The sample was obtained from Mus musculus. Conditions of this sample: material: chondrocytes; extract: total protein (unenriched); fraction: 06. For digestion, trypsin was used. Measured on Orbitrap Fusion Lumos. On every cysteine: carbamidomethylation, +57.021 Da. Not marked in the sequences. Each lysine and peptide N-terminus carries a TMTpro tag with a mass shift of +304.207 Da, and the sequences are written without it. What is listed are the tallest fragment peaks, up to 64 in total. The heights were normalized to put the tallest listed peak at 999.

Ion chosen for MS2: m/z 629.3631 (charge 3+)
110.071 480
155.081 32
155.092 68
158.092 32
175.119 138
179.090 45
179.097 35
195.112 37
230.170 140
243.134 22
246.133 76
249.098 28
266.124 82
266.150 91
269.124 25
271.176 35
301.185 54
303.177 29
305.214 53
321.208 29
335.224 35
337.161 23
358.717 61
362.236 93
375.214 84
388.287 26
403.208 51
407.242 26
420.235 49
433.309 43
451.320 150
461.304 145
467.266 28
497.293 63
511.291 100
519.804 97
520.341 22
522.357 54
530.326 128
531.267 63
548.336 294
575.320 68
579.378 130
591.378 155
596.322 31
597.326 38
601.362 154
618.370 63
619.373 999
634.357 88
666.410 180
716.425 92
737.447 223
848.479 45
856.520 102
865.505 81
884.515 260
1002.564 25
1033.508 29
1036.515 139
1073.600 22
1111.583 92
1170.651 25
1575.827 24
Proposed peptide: GVSAPPAHQASGAK
Probability correct: 0.99
Chemical formula: C70[13C]14H138N20[15N]4O24 | Precursor mass error: +0.4 ppm | Intensity explained: 73% | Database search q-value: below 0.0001 | Protein match: Sorting nexin (Snx18, Q8C788)
Interpreted peaks: 451.320 = y1; 522.357 = y2; 579.378 = y3; 666.410 = y4; 737.447 = y5; 865.505 = y6; 1002.564 = y7; 1073.600 = y8; 1170.651 = y9; 634.357 = y10++; 362.236 = b1; 461.304 = b2; 548.336 = b3; 619.373 = b4; 716.425 = b5; 884.515 = b7; 511.291 = b8++; 575.320 = b9++; 848.479 = y6-NH3; 530.326 = b3-H2O; 601.362 = b4-H2O; 433.309 = a2; 520.341 = a3; 591.378 = a4; 856.520 = a7; 195.112 = internal-PP; 266.124 = internal-HQ; 266.150 = internal-APP; 337.161 = internal-AHQ; 403.208 = internal-PPAH; 531.267 = internal-PPAHQ; 110.071 = immonium H; 305.214 = intact tag